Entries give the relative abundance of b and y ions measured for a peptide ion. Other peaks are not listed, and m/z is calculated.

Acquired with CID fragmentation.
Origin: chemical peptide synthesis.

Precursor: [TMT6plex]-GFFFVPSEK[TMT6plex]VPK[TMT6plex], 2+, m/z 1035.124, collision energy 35
376.2757 [4] y1, 434.2601 [6] b2, 473.3285 [36] y2, 572.3969 [4] y3, 581.3285 [15] b3, 621.8947 [15] y7²⁺, 671.4290 [7] y8²⁺, 728.3969 [52] b4, 744.9631 [2] y9²⁺, 749.4290 [8] b9²⁺
798.9631 [12] b10²⁺, 818.4974 [3] y10²⁺, 827.4653 [67] b5, 847.4895 [1] b11²⁺, 892.0316 [2] y11²⁺, 929.6548 [11] y4, 1011.5501 [2] b7, 1058.6974 [2] y5, 1140.5928 [6] b8, 1145.7294 [4] y6
1242.7822 [100] y7, 1341.8506 [13] y8, 1488.9191 [8] y9, 1497.8506 [10] b9, 1596.9191 [28] b10, 1635.9874 [3] y10

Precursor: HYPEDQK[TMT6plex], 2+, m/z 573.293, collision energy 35
301.1295 [51] b2, 376.2757 [3] y1, 423.2319 [7] y5²⁺, 504.3343 [28] y2, 527.2249 [1] b4, 619.3613 [2] y3, 642.2518 [8] b5, 845.4566 [100] y5, 1008.5200 [2] y6

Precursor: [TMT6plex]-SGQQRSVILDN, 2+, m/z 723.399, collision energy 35
393.7246 [2] b5²⁺, 437.2406 [1] b6²⁺, 472.7616 [2] y8²⁺, 486.7748 [5] b7²⁺, 543.3169 [10] b8²⁺, 599.8589 [11] b9²⁺, 630.3409 [2] b4, 657.3724 [100] b10²⁺, 972.5424 [1] b7, 1085.6265 [2] b8